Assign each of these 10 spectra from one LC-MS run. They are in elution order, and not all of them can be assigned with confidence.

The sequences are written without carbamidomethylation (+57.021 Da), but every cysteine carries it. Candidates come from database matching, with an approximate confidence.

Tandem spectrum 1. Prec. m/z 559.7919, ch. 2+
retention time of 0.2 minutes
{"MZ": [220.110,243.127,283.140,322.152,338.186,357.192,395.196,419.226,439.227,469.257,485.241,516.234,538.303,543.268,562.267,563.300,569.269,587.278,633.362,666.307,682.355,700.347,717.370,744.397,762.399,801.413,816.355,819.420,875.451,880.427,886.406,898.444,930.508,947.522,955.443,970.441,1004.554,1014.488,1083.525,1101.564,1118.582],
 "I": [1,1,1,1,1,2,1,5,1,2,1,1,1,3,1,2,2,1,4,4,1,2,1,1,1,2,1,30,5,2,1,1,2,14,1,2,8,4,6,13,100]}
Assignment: NGKGETINTGK
How sure: 99%
Other candidates: n/a
Peaks accounted for: 283.140 (b3-NH3); 357.192 (b4); 419.226 (y4); 569.269 (b6-H2O); 587.278 (b6); 633.362 (y6); 682.355 (b7-H2O); 744.397 (y7-H2O); 762.399 (y7); 801.413 (y8-H2O); 819.420 (y8); 898.444 (b9-NH3); 947.522 (y9); 955.443 (b10-NH3); 1004.554 (y10); 1118.582 (p)

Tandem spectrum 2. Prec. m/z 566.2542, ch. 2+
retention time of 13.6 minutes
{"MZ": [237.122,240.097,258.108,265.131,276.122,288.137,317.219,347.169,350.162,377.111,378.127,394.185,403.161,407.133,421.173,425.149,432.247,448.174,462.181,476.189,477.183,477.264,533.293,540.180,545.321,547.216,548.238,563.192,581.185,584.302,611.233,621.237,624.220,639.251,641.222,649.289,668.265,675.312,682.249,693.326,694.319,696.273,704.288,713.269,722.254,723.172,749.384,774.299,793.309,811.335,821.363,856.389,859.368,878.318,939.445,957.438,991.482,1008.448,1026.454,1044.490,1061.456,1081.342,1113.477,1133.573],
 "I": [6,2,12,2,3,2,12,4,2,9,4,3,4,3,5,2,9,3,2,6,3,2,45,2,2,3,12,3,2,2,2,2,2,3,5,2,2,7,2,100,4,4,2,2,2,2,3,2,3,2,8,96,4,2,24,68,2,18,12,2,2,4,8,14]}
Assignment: SSTYCTDVAK
How sure: 99%
Other candidates: n/a
Peaks accounted for: 258.108 (b3-H2O); 276.122 (b3); 317.219 (y3); 347.169 (y6^2+); 377.111 (int(CTD)); 421.173 (b4-H2O); 425.149 (int(TYC)); 432.247 (y4); 533.293 (y5); 540.180 (int(YCTD)); 675.312 (y6-H2O); 682.249 (b6-H2O); 693.326 (y6); 856.389 (y7); 957.438 (y8); 1026.454 (y9-H2O)

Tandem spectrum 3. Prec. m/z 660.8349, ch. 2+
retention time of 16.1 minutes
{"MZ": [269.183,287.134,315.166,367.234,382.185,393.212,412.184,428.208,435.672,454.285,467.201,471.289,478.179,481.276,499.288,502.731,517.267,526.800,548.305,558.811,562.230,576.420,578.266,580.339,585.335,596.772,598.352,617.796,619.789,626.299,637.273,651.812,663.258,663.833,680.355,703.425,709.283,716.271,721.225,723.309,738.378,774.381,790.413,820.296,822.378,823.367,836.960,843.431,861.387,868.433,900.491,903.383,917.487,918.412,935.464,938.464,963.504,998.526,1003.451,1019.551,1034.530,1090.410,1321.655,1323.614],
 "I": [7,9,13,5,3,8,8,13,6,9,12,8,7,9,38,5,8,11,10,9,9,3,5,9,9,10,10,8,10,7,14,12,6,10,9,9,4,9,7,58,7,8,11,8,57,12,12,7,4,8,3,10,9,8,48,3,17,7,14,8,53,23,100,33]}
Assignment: ASQVLVSCSQNK
How sure: 90%
Other candidates: n/a
Peaks accounted for: 287.134 (b3); 315.166 (int(SQV)); 471.289 (a5); 481.276 (b5-H2O); 499.288 (b5); 598.352 (b6); 723.309 (y6); 822.378 (y7); 935.464 (y8); 1034.530 (y9)

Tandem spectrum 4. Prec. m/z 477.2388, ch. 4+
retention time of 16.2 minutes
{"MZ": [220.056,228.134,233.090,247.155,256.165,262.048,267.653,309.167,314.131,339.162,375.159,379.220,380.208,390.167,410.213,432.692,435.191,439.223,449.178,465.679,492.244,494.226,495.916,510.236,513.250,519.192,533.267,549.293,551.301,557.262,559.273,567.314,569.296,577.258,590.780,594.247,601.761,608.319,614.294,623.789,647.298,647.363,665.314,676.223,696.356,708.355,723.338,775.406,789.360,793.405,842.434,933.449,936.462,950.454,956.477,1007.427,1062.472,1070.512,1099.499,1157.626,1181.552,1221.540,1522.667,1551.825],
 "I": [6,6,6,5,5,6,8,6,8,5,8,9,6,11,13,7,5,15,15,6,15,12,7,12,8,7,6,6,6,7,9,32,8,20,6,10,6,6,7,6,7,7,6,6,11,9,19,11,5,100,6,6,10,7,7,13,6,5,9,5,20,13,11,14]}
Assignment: IKDYSTQNYPEYEKK
How sure: 90%
Other candidates: n/a
Peaks accounted for: 390.167 (int(YPE)); 494.226 (int(KDYS)); 557.262 (b9^2+); 567.314 (y4); 590.780 (y9-H2O^2+); 647.298 (int(PEYEK)); 696.356 (y5); 708.355 (b6); 775.406 (y6-H2O); 793.405 (y6); 950.454 (b8); 956.477 (y7); 1070.512 (y8); 1181.552 (y9-NH3)

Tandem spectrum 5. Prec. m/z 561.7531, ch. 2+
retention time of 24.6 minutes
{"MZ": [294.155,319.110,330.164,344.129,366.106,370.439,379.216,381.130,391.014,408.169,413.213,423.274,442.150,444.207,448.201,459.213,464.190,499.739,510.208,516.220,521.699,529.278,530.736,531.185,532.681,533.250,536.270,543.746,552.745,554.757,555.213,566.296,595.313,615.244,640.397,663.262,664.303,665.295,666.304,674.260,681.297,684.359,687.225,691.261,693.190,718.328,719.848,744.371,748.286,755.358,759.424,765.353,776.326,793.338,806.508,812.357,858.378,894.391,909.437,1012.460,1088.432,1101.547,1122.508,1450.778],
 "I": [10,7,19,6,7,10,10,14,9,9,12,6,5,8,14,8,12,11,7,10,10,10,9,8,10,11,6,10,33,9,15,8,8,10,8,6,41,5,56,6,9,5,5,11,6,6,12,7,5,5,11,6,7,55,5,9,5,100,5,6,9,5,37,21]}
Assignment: DLTEMAEEGK
How sure: 90%
Other candidates: n/a
Peaks accounted for: 330.164 (b3); 444.207 (y4-H2O); 459.213 (b4); 516.220 (y5-NH3); 533.250 (y5); 552.745 (p-H2O^2+); 664.303 (y6); 776.326 (y7-NH3); 793.338 (y7); 894.391 (y8)

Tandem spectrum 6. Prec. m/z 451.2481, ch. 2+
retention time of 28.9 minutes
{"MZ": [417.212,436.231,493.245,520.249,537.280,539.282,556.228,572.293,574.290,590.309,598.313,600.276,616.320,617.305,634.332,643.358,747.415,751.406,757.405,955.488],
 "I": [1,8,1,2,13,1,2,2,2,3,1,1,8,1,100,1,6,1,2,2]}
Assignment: GPIPTGFGR
How sure: 99%
Other candidates: n/a
Peaks accounted for: 436.231 (y4); 520.249 (y5-NH3); 537.280 (y5); 616.320 (y6-H2O); 617.305 (y6-NH3); 634.332 (y6); 747.415 (y7)

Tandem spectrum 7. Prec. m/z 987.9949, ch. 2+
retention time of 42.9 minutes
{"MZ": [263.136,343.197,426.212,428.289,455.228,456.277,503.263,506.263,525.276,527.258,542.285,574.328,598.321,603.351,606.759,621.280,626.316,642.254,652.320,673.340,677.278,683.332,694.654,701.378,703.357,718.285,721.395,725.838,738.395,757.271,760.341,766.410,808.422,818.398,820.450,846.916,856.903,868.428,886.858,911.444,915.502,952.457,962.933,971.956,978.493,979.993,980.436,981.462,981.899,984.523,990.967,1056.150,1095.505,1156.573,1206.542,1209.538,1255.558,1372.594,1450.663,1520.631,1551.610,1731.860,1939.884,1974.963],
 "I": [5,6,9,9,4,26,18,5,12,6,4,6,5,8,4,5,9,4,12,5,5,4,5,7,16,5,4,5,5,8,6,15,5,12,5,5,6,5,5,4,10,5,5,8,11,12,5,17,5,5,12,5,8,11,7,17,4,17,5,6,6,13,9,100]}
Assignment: SGVVLFYNNYDSLQEAR
How sure: 90%
Other candidates: n/a
Peaks accounted for: 343.197 (b4); 428.289 (a5); 456.277 (b5); 503.263 (y4); 598.321 (y5-H2O); 603.351 (b6); 760.341 (y12^2+); 766.410 (b7); 818.398 (y7); 981.462 (y8); 1095.505 (y9); 1209.538 (y10); 1255.558 (b11-NH3); 1372.594 (y11); 1731.860 (y14); 1974.963 (p)

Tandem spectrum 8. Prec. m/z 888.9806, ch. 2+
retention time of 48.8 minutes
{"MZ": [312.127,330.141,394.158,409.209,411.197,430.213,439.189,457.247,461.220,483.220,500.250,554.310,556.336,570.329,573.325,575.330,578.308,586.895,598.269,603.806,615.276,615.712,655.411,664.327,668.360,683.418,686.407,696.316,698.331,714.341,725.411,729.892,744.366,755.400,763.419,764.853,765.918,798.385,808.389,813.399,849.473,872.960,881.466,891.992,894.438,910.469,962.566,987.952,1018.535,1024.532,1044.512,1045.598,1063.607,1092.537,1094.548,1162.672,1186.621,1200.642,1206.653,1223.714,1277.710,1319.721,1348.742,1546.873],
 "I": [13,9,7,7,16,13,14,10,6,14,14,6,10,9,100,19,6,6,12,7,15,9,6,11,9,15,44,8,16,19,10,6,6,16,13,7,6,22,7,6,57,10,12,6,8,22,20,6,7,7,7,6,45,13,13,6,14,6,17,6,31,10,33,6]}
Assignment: NNTVADVTIYLPLDTK
How sure: 99%
Other candidates: n/a
Peaks accounted for: 312.127 (b3-H2O); 330.141 (b3); 411.197 (b4-H2O); 483.220 (b5-NH3); 500.250 (b5); 573.325 (y5); 615.276 (b6); 686.407 (y6); 714.341 (b7); 765.918 (y14-H2O^2+); 849.473 (y7); 910.469 (b9-H2O); 962.566 (y8); 1045.598 (y9-H2O); 1063.607 (y9); 1162.672 (y10); 1186.621 (b11-H2O); 1277.710 (y11); 1348.742 (y12)

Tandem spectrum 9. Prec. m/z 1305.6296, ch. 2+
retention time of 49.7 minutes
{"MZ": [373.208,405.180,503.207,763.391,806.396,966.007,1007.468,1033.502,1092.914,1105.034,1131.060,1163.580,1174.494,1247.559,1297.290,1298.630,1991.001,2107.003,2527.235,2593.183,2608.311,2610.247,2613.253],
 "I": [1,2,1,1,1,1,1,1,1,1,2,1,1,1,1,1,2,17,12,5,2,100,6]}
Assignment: MTTAVPWQSQNYGDLITNGINMR
How sure: 60%
Other candidates: n/a
Peaks accounted for: 405.180 (b4); 2107.003 (y18); 2610.247 (p)

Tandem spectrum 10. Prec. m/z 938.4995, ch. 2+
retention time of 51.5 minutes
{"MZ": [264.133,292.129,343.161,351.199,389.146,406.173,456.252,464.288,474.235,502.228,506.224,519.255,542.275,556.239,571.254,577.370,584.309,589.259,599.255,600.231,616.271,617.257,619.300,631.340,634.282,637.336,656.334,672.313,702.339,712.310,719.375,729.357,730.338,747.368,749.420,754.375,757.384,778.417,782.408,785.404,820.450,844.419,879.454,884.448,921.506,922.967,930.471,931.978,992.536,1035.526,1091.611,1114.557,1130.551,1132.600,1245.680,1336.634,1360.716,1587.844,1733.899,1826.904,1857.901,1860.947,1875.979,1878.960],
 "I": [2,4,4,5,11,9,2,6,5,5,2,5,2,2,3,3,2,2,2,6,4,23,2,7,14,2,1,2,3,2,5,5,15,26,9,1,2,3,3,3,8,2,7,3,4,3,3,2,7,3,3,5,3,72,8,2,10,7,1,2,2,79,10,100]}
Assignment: IALEDGWVITFPQGTTK
How sure: 90%
Other candidates: n/a
Peaks accounted for: 542.275 (b5); 631.340 (y6); 778.417 (y7); 879.454 (y8); 884.448 (b8); 992.536 (y9); 1091.611 (y10); 1875.979 (p)

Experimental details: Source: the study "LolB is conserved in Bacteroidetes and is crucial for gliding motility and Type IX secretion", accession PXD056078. The sample originates from Flavobacterium johnsoniae. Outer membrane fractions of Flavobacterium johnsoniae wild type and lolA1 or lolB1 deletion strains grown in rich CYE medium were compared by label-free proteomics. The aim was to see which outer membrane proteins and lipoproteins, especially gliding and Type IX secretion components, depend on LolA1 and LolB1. The proteins underwent trypsin digestion. Data were collected on timsTOF Pro.